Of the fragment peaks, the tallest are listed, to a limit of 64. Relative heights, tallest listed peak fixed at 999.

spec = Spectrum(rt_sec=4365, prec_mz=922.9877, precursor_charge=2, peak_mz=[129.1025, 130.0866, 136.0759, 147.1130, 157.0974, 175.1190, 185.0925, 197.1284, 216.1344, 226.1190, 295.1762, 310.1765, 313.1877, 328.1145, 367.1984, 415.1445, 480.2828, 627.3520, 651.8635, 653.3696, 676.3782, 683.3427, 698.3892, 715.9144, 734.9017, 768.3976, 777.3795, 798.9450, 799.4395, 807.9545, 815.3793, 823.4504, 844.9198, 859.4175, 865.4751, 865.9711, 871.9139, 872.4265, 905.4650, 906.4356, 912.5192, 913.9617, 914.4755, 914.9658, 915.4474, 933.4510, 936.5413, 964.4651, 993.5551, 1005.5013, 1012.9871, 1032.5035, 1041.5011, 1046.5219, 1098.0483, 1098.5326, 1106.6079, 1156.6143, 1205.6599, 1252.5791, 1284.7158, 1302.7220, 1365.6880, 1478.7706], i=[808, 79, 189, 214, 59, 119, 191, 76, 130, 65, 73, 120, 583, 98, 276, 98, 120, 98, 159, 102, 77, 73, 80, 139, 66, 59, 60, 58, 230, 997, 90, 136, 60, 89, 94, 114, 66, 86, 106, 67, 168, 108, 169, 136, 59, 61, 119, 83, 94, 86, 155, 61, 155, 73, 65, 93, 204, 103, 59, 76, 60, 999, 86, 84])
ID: DDPSKPVH[Carbamidomethyl]LTAFLGYK [0.90]
Modifications: carbamidomethylation on H8
Formula: C85H129N21O25
Calculated mass: 1843.9468 Da
Mass error: +7.6 ppm
Share of listed intensity explained: 75%
Backbone bonds with an ion: 15 of 15
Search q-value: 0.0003
Species: Homo sapiens
Measured neutral mass: 1843.961 Da
What each peak is: 1302.7220 = y_11+ | 807.9545 = y_14++ | 129.1025 = y_1-H2O+ | 313.1877 = internal PSK | 367.1984 = y_3+ | 799.4395 = y_7+ | 147.1130 = y_1+ | 1106.6079 = y_9+ | 185.0925 = internal PS | 136.0759 = immonium Y | 914.4755 = precursor-NH3++ | 912.5192 = y_8+ | 651.8635 = y_11++ | 715.9144 = y_12++ | 216.1344 = internal SK | 310.1765 = y_2+ | 480.2828 = y_4+ | 865.9711 = y_15++ iso1 | 415.1445 = b_4+ | 627.3520 = y_5+ | 328.1145 = b_3+ | 865.4751 = y_15++ | 1365.6880 = b_12+ | 1478.7706 = b_13+ | 698.3892 = y_6+ | 130.0866 = y_1-NH3+ | 676.3782 = internal PVH[Carbamidomethyl]LTA | 197.1284 = internal PV | 683.3427 = b_12++ | 295.1762 = internal PSK-H2O | 1046.5219 = b_9+ | 933.4510 = b_8+ | 1284.7158 = y_11-H2O+ | 1205.6599 = y_10+ | 768.3976 = b_14++ | 915.4474 = b_8-H2O+ | 157.0974 = internal PS-CO | 798.9450 = y_14-H2O++

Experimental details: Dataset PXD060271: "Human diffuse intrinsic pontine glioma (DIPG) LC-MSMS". Sample species: Homo sapiens. Enzymatic digestion was performed using trypsin. Instrument: Q Exactive HF; fragmentation: HCD.